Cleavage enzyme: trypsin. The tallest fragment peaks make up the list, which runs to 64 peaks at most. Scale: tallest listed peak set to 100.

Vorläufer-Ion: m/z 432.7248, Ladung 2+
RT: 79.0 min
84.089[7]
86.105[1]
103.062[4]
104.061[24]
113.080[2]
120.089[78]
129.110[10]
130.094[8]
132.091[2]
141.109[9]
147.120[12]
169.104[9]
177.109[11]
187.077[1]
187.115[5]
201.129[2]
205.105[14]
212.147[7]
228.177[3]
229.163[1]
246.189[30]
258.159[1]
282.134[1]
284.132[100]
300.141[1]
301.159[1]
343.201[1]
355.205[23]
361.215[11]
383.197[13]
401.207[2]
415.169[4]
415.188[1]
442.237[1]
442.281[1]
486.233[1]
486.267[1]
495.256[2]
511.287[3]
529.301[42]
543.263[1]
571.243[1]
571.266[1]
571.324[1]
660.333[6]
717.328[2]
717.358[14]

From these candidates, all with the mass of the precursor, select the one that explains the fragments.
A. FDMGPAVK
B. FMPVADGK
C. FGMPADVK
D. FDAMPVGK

C.

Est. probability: 98%
Assignments: 343.201 (y3-H2O), 361.215 (y3), 511.287 (y5-H2O), 529.301 (y5), 660.333 (y6), 717.358 (y7)